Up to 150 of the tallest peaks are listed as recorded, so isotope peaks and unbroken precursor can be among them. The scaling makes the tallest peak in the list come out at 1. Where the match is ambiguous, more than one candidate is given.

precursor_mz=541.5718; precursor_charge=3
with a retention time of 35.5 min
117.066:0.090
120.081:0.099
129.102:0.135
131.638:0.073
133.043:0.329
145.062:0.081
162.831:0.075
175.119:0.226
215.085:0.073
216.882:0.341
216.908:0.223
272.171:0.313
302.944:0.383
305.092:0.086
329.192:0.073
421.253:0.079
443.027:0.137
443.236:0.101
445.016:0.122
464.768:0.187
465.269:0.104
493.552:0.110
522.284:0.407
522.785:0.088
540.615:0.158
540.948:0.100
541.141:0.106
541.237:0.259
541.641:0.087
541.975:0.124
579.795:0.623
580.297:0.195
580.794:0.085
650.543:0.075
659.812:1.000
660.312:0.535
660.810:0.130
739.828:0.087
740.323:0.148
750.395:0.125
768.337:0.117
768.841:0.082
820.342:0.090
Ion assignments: 175.12 is y1 +R | 329.19 is y6++ | 421.25 is y8++ +AL | 464.77 is y9++ +S | 522.28 is y10++ +D | 579.80 is y11++ +D | 659.81 is y12++ +C(cam) | 739.83 is y13++ +C(cam) | 493.55 is y13+++ | 768.34 is y14++ +G | 145.06 is b2 +SG | 305.09 is b3 +C(cam) | 117.07 is a2 | 133.04 is immonium C(cam) | 465.27 is y9++ 13C | 522.79 is y10++ 13C | 580.30 is y11++ 13C | 580.79 is y11++ 13C2 | 660.31 is y12++ 13C | 660.81 is y12++ 13C2 | 768.84 is y14++ 13C
Candidates:
  SGC(cam)C(cam)DDSALARSPAR 0.99
Theoretical neutral mass: 1621.6937 Da | Precursor mass error: -0.1 ppm | Explained intensity: 58% | Protein match: Calmodulin-regulated spectrin-associated protein 3 (CAMSAP3, Q9P1Y5) | Position in protein: 1020-1034 | Species: Homo sapiens | Observed mass: 1621.694 Da

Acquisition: Sample origin: Homo sapiens. Conditions of this sample: strain: HEK293; material: cells; extract: FLAG immunoprecipitation. Protease: trypsin. Acquisition details: instrument Q Exactive HF, fragmentation HCD.